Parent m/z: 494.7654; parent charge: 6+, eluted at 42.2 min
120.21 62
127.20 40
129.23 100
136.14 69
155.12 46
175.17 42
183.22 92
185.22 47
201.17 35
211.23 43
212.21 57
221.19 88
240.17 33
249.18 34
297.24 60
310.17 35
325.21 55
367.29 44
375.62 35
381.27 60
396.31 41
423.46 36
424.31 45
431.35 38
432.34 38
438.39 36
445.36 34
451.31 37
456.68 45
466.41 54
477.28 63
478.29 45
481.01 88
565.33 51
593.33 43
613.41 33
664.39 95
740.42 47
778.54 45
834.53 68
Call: EQLSPTAAYHLVHEQVISPLHSHLTR (low, 60%)
Precursor neutral mass: 2962.549 Da
Marked peaks:
mz,ion
175.17,y1 +R
613.41,y5
136.14,Y immonium

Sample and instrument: The sample under study is from Escherichia coli. Experimental condition: material: cell pellet; medium: Mueller-Hinton II broth; time: overnight culture. Protein digestion was performed with trypsin. Instrument = Orbitrap Fusion Lumos; fragmentation = HCD. Fragment masses are of low resolution, good to about 0.5 m/z.